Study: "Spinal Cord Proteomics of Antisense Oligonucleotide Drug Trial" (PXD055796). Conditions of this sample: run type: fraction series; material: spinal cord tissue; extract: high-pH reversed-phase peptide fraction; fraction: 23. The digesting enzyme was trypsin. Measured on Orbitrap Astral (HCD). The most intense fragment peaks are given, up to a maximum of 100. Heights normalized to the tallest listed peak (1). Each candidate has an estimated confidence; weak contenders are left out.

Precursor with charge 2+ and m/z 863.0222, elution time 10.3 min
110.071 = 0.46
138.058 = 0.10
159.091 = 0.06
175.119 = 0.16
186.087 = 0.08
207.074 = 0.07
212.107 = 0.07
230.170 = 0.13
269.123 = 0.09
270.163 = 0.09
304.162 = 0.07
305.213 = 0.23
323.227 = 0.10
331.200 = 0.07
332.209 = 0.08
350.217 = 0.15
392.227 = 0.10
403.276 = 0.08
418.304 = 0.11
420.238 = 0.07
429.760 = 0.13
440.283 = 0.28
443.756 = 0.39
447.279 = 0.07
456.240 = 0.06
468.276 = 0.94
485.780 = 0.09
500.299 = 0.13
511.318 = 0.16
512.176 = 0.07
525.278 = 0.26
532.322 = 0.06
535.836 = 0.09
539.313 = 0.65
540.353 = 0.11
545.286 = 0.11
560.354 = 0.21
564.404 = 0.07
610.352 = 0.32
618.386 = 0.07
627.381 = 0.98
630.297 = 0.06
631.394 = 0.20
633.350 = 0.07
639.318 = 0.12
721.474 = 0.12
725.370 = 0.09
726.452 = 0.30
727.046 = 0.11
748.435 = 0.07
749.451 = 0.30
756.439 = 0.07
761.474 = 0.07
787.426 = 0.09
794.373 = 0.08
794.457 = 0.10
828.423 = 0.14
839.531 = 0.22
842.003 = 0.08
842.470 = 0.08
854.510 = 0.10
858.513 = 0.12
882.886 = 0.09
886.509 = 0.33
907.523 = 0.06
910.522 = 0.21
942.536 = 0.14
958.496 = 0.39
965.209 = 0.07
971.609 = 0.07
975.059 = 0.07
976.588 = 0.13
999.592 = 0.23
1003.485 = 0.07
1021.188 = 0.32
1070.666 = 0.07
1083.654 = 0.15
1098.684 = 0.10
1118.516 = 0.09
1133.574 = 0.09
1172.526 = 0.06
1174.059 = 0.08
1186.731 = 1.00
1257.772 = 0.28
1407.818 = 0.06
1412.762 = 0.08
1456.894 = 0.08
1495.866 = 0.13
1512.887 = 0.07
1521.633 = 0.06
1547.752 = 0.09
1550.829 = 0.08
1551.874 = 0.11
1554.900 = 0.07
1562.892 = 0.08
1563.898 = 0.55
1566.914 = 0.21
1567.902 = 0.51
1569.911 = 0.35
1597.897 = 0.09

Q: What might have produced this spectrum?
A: [+304.2071]-YAPLHLVPLIER 0.99

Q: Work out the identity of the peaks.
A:
ion	m/z
Imm-H	110.071
y1	175.119
y2	304.162
cleaved tag	305.213
int(HLV)	350.217
a1	440.283
b1	468.276
b6 2+	500.299
a2	511.318
b2	539.313
int(PLHLV)	560.354
y5-NH3	610.352
y5	627.381
y6	726.452
b4	749.451
y7	839.531
precursor-NH3 2+	854.510
a5	858.513
b5	886.509
y8	976.588
b6	999.592
y10	1186.731
y11	1257.772